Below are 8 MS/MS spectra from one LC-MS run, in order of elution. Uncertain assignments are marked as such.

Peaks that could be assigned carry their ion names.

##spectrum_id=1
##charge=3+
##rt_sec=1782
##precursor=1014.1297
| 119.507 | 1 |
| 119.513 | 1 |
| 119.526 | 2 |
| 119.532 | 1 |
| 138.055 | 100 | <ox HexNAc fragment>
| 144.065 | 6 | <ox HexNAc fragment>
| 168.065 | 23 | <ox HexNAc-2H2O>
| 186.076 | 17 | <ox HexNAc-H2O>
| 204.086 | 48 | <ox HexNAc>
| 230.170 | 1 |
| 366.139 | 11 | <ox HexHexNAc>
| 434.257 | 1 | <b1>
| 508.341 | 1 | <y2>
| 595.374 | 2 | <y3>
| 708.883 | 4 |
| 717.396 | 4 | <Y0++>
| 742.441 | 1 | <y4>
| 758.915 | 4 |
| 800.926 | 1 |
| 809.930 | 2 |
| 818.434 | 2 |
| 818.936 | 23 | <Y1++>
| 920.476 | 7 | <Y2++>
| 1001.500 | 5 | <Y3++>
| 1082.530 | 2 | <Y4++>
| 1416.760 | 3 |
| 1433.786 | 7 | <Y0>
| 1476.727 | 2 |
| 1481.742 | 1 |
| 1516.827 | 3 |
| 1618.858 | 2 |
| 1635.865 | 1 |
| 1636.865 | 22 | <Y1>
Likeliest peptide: (tmtpro)-ENGSFSGK(tmtpro) carrying about 1607 Da of N-glycan of unsettled composition (high)

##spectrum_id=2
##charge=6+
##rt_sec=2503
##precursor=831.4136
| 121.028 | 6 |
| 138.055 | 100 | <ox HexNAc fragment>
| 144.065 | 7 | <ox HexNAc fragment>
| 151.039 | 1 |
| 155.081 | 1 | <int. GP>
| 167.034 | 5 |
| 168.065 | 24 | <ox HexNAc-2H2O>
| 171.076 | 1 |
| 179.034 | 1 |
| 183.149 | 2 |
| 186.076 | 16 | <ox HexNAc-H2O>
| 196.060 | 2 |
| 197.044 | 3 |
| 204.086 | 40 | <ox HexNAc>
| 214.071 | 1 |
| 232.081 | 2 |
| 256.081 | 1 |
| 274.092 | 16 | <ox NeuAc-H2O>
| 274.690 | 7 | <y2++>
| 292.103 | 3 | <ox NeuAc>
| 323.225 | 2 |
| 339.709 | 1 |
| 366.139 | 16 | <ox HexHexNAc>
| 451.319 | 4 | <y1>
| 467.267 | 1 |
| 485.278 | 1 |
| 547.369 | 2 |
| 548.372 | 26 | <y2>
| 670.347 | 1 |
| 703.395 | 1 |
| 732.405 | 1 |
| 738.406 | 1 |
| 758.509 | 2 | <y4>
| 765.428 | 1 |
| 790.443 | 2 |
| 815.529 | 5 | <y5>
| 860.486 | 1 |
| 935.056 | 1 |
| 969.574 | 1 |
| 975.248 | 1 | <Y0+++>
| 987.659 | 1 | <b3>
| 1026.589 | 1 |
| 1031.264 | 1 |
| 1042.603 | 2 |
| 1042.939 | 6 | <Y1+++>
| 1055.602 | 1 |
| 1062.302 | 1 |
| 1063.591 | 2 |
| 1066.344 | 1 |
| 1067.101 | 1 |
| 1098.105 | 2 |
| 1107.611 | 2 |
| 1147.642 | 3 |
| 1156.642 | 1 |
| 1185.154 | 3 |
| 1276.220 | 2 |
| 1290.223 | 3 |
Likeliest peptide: (tmtpro)-K(tmtpro)LHINHNNLTESVGPLPK(tmtpro), glycosylated (about 2060 Da of glycan, composition uncertain) (high)

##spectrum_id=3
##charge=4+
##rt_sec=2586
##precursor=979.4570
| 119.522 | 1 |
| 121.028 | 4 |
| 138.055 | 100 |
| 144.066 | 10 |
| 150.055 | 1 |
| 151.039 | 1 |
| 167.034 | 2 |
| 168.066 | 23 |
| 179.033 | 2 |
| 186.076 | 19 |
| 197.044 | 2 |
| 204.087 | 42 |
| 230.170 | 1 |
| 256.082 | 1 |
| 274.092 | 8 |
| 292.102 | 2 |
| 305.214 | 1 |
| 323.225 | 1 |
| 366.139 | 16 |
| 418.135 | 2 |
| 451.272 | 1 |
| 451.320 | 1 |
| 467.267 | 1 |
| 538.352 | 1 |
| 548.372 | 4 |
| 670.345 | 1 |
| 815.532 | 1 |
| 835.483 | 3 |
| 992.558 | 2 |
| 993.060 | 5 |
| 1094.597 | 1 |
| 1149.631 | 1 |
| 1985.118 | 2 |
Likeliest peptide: not identified

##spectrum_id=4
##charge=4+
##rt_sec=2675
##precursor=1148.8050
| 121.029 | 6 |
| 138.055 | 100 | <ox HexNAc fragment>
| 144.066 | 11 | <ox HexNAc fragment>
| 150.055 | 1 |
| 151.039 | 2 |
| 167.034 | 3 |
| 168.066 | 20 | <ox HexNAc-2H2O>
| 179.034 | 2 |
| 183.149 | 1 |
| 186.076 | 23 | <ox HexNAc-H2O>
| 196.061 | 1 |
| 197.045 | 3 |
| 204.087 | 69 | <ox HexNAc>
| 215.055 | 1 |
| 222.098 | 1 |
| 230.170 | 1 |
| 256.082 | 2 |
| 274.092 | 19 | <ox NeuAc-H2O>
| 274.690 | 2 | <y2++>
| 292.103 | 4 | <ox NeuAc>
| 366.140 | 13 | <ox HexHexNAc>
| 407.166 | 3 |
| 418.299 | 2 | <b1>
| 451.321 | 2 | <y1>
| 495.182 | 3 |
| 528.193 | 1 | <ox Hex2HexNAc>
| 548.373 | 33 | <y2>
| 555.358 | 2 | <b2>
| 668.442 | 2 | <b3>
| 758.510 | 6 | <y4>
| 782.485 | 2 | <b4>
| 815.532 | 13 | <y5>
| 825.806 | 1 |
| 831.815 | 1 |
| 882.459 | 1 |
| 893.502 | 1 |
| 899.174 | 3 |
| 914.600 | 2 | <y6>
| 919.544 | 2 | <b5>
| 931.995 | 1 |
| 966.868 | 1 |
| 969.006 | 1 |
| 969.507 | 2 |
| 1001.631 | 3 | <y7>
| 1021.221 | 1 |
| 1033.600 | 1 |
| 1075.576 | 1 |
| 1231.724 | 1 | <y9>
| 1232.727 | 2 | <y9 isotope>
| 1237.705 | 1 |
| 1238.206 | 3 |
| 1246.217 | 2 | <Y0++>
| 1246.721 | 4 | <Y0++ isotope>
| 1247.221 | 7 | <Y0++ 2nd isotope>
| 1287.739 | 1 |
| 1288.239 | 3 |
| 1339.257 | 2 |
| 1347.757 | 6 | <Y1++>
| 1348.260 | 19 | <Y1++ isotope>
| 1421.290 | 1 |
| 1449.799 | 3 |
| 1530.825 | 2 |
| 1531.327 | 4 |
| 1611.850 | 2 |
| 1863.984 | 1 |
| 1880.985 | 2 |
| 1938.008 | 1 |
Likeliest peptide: (tmtpro)-LHINHNNLTESVGPLPK(tmtpro), glycosylated (about 2101 Da of glycan, composition uncertain) (high)

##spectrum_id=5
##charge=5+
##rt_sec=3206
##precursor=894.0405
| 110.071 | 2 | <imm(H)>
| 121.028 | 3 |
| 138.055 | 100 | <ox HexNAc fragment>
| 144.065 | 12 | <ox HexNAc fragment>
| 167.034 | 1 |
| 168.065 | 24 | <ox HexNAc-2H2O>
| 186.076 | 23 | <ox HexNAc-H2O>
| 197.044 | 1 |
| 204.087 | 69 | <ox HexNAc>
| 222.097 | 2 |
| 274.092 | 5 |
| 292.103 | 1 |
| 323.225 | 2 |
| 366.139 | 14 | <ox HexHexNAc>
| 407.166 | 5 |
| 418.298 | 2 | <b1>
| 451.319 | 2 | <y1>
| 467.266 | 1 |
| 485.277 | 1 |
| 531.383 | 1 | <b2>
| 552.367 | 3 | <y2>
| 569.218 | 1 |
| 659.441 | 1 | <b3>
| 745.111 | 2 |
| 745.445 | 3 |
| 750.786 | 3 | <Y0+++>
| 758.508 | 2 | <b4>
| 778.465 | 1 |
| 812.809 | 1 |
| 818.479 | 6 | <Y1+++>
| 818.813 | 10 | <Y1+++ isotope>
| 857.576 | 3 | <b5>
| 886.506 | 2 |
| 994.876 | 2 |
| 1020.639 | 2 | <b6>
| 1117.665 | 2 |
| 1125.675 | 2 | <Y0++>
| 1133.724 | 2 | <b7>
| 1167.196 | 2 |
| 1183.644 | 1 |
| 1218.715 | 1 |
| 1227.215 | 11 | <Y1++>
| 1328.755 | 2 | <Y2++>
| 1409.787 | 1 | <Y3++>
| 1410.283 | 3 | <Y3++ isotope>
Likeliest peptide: (tmtpro)-LLQVVYLHSNNITK(tmtpro) with an N-glycan of about 2216 Da, composition not settled (high)

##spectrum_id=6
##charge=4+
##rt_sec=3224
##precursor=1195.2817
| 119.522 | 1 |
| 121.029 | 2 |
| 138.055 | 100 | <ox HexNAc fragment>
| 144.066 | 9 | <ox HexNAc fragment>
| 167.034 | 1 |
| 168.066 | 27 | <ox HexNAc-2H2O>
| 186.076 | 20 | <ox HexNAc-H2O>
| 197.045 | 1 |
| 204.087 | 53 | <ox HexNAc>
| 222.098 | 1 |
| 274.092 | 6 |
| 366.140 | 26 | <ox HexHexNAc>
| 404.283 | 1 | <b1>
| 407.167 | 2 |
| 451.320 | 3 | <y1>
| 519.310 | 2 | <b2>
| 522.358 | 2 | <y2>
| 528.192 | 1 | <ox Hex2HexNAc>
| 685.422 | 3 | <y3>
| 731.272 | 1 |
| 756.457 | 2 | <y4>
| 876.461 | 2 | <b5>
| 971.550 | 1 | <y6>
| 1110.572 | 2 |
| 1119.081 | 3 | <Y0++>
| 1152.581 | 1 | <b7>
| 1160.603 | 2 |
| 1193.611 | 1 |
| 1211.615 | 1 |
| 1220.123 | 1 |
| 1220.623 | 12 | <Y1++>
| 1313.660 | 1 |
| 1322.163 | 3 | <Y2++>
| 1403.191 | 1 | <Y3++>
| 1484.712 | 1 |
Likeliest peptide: (tmtpro)-VDLEDFENNTAYAK(tmtpro) plus an N-glycan near 2540 Da; its composition is open, taking the precursor as the M+1 isotope peak (high)

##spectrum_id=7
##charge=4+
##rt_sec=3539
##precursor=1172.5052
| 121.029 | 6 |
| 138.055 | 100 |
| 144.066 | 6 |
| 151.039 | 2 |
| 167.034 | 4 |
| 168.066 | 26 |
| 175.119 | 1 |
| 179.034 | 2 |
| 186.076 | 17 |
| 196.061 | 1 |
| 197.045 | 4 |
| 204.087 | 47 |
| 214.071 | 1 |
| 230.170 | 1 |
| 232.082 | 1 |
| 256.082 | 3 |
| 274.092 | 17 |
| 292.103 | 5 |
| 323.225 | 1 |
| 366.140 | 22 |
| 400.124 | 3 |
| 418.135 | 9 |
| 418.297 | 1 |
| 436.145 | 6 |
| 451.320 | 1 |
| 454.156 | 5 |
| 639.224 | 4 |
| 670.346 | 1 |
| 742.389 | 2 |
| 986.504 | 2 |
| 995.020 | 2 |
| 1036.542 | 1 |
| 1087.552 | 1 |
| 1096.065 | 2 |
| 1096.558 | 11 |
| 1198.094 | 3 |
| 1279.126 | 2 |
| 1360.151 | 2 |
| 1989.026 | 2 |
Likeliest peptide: unknown

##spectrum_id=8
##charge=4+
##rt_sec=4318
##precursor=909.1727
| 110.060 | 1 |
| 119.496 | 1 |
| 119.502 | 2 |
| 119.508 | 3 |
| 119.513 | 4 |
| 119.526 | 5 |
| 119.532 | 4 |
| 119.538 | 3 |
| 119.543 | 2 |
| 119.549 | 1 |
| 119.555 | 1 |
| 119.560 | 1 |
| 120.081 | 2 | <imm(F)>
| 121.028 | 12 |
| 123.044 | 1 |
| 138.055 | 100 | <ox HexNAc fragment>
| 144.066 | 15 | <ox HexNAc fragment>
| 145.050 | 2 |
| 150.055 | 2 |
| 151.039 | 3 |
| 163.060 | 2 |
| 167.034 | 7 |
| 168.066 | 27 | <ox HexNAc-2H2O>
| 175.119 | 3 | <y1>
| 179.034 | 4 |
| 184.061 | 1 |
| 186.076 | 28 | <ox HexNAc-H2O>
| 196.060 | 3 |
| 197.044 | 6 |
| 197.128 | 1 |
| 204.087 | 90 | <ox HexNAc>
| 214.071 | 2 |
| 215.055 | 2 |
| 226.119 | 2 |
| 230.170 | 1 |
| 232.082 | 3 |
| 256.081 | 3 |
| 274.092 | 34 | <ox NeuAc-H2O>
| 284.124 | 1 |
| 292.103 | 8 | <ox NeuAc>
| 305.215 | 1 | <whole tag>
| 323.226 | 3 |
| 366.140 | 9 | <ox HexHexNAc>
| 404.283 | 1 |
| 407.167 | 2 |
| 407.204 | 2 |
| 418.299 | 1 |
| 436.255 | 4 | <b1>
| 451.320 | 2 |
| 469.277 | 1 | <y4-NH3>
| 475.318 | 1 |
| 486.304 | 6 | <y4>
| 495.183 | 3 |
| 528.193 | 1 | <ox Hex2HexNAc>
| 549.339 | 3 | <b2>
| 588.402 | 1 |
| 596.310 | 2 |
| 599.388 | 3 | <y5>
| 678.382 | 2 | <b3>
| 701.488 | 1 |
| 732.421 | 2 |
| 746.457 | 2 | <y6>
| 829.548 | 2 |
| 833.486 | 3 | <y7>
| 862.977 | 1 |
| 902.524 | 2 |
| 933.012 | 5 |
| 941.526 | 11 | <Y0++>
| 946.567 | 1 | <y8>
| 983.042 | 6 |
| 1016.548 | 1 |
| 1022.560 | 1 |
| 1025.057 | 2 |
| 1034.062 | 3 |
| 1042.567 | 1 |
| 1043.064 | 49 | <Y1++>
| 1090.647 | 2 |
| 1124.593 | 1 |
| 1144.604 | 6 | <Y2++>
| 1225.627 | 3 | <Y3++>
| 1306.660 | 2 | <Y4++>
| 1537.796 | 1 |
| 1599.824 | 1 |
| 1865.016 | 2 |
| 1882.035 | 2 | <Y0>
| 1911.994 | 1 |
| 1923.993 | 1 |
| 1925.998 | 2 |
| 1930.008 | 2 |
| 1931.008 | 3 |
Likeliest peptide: (tmtpro)-MIEN(HexNAc4Hex4NeuAc1)GSLSFLPTLR (high)
Chemical formula: C145[13C]7H250N24[15N]2O72S | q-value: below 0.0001 | Residues whose order the peaks leave open: N4-S6, P11-L13

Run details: The sample derives from Homo sapiens. Glycoproteomic profiling of human aortic valve leaflets to study extracellular matrix and proteoglycan (hyalectan) remodeling in calcific aortic valve disease. Control valves from transplant donors were compared with noncalcified and calcified regions of diseased valves, multiplexed by TMTpro labelling with a pooled reference channel. Sample conditions: material: aortic valve leaflet; extract: guanidine HCl extract, glycopeptide enriched (HILIC-Z); multiplexed groups: control valve, noncalcified and calcified regions of diseased valve, pooled reference. The proteins were cleaved with trypsin. For these measurements the instrument was Orbitrap Ascend and fragmentation was done by HCD.